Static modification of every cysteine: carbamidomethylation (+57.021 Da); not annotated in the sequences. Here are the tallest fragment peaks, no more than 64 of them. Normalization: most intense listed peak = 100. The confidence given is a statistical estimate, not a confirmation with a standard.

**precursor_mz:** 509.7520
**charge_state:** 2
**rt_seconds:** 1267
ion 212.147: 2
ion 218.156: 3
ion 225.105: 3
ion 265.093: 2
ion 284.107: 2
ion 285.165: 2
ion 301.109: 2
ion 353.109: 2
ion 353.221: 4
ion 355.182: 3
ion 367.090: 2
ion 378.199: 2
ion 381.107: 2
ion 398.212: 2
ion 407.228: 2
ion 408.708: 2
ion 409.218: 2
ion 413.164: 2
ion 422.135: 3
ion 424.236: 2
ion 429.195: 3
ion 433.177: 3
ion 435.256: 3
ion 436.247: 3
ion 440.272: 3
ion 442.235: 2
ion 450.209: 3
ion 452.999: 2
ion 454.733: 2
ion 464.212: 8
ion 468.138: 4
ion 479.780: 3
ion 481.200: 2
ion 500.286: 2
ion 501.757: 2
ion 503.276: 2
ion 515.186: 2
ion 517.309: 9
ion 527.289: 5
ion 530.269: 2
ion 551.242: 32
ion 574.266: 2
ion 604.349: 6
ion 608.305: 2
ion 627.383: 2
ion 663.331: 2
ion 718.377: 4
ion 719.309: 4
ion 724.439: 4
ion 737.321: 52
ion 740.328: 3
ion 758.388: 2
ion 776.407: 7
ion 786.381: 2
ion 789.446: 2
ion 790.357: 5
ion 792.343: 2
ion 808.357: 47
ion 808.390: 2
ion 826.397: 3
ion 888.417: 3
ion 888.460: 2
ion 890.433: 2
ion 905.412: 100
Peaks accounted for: 464.212: y4, 551.242: y5, 719.309: y6-H2O, 737.321: y6, 808.357: y7, 905.412: y8
Suggested sequence: IPAWSSSDR
Probability correct: 0.99
Molecular formula: C44H67N13O15
Calculated mass: 1017.4880 Da
Mass error: +1.5 ppm
Matched intensity: 61%
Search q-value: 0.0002
Protein match: Chaperone protein DnaJ, hypothetical (BruAb1_0441, Q57EU7)
Protein's organism: Brucella abortus
Observed mass: 1017.489 Da
Order taken from the database: S6-R9

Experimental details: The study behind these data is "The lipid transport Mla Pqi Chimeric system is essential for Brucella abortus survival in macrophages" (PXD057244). Sample origin: Brucella abortus. Conditions of this sample: material: cell lysate; extract: Strep-tag affinity pull-down of MpcA (MagStrep XT beads). Protease: trypsin. The measurements were made on timsTOF Pro.